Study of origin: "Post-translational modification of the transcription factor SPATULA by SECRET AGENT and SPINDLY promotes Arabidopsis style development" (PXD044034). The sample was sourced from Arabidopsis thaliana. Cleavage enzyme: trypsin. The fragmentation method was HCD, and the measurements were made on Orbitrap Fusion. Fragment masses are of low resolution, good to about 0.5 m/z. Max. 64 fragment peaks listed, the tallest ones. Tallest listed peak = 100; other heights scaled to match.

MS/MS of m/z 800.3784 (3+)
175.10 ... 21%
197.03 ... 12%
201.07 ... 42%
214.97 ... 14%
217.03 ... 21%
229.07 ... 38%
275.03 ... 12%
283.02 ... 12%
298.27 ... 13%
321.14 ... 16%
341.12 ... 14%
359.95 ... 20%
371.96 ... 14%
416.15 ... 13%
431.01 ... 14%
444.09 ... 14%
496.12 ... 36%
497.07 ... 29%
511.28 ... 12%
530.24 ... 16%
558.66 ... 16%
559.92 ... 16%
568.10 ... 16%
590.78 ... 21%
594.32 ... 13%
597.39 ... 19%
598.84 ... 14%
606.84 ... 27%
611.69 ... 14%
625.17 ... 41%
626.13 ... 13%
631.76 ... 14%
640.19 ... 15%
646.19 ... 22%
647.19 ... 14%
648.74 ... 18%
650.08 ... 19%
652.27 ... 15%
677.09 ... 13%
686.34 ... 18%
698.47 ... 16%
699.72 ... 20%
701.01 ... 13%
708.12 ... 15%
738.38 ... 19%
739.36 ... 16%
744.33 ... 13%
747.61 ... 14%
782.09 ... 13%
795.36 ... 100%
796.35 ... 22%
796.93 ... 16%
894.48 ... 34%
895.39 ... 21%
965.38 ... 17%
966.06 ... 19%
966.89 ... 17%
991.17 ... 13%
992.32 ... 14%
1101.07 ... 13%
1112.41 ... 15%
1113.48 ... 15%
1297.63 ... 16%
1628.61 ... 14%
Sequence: DLMAGSPVC[+57.0215]NGPSFAVGLESAYR with an M+1 precursor
Assignment confidence: 0.98
Other candidates: n/a
PTMs: carbamidomethylation on C9
Chemical formula: C103H160N28O34S2
Calculated monoisotopic mass: 2397.1093 Da
Matched intensity: 40%
Bond coverage: 11 of 22
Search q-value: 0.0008
Neutral mass: 2398.113 Da (M+1 peak)
Stretches of unproven order: D1-L2, G5-G11, P12-F14, S20-Y22
Assignments: 175.10 y1, 201.07 a2, 229.07 b2, 321.14 y2-NH3, 359.95 b3, 431.01 b4, 496.12 y4, 625.17 y5, 626.13 y5 iso1, 648.74 y12++, 738.38 y6, 795.36 y7, 796.35 y7 iso1, 894.48 y8, 895.39 y8 iso1, 965.38 y9, 1112.41 y10 or b22++